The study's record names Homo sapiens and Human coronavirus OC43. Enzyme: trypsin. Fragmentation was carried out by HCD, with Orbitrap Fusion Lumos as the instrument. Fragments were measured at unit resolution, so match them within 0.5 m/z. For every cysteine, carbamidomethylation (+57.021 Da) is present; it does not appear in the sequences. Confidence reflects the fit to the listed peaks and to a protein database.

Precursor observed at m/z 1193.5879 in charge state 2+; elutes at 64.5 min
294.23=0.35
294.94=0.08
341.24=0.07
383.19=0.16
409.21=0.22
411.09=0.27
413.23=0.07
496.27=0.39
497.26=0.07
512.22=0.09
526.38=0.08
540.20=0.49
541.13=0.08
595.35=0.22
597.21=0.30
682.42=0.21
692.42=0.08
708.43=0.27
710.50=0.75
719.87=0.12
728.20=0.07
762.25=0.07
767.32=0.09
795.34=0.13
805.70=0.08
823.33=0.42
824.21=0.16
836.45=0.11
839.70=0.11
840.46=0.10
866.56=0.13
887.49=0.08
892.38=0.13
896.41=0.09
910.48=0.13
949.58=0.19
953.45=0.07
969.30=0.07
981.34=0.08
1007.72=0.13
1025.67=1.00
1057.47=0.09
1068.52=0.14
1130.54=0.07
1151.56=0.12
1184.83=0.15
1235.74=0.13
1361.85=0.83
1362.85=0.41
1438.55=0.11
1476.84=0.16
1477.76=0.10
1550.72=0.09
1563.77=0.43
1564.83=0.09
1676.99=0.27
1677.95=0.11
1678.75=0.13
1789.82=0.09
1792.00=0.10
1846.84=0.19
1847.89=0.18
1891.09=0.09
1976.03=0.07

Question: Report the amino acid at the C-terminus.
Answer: It is lysine (K).

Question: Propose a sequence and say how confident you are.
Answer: ASDHEGLLSDPLSDLQLVSDFK
Confidence: 99%

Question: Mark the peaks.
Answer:
1025.67,b10
1361.85,y12
710.50,b7
540.20,b5
1563.77,y14
823.33,b8
1362.85,y12 iso1
496.27,y4
294.23,y2
597.21,b6
1676.99,y15
708.43,y6
411.09,b4
409.21,y3
595.35,y5
682.42,a7
949.58,y8
1846.84,y17
1847.89,y17 iso1
824.21,b8 iso1
1476.84,y13
383.19,a4
1184.83,prec-18^2
910.48,b9
795.34,a8
1678.75,b16
892.38,b9-18
1235.74,b12
1151.56,y10
1677.95,y15 iso1
836.45,y7
1792.00,b17
1477.76,y13 iso1
1789.82,y16
1564.83,y14 iso1
896.41,b17^2
512.22,a5
1057.47,y19^2
1550.72,b15
1891.09,b18
692.42,b7-18
541.13,b5 iso1
497.26,y4 iso1
1976.03,y18

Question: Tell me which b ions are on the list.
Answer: b4, b5, b6, b7, b8, b9, b10, b12, b15, b16, b17 and b18.